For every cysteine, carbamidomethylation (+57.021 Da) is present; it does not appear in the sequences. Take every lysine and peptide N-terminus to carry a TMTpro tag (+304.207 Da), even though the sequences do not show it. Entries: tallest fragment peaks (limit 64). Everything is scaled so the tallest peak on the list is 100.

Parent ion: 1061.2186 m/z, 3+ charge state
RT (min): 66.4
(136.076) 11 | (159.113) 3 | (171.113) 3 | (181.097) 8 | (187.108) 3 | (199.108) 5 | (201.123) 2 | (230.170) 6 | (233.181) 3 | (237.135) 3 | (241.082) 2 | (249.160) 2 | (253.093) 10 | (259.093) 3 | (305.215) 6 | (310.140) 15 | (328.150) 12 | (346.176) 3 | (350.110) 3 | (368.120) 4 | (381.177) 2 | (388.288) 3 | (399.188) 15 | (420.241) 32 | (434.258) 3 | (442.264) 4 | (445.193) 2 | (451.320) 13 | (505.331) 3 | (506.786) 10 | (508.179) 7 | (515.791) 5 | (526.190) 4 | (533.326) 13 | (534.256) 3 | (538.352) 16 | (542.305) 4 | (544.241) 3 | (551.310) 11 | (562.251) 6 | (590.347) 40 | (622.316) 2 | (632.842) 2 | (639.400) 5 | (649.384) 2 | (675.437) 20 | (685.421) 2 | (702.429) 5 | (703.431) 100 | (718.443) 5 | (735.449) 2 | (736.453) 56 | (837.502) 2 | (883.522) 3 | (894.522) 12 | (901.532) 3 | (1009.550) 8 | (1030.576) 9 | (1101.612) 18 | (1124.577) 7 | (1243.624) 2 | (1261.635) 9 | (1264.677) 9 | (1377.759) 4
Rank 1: DLGLPTEAYISVEEVHDDGTPTSK - secure, 99%
Modifications: only the fixed ones
Explained intensity: 86%
Bond coverage: 18 of 23
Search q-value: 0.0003
Protein match: 26S proteasome non-ATPase regulatory subunit 7 (Psmd7, A6IZ06)
Position in protein: 130-153
Species: Rattus norvegicus
Precursor neutral mass: 3180.634 Da
Residues the ladder does not order: P5-T6, S11-V15
Matched peaks:
| m/z | ion |
|---|---|
| 136.076 | imm. Y |
| 159.113 | internal SV-CO |
| 171.113 | internal LG |
| 181.097 | internal PT-H2O |
| 187.108 | internal SV |
| 199.108 | internal PT |
| 201.123 | internal IS |
| 237.135 | internal VH |
| 241.082 | internal EE-H2O |
| 253.093 | internal HD |
| 259.093 | internal EE |
| 305.215 | cleaved tag |
| 310.140 | internal PTE-H2O |
| 328.150 | internal PTE |
| 368.120 | internal HDD |
| 399.188 | internal PTEA |
| 420.241 | b1 |
| 445.193 | internal SVEE |
| 451.320 | y1 |
| 505.331 | a2 |
| 533.326 | b2 |
| 538.352 | y2 |
| 562.251 | internal PTEAY |
| 590.347 | b3 |
| 622.316 | y9-H2O²⁺ |
| 639.400 | y3 |
| 675.437 | a4 |
| 685.421 | b4-H2O |
| 703.431 | b4 |
| 718.443 | y4-H2O |
| 736.453 | y4 |
| 837.502 | y5 |
| 883.522 | b6-H2O |
| 894.522 | y6 |
| 901.532 | b6 |
| 1009.550 | y7 |
| 1030.576 | b7 |
| 1101.612 | b8 |
| 1124.577 | y8 |
| 1243.624 | y9-H2O |
| 1261.635 | y9 |
| 1264.677 | b9 |
| 1377.759 | b10 |

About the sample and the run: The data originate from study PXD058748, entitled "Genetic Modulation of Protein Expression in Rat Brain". This one is from Rattus norvegicus. Experimental condition: material: whole brain. Protease used: trypsin. Peptides were fragmented with HCD and the spectra were recorded on Orbitrap Fusion.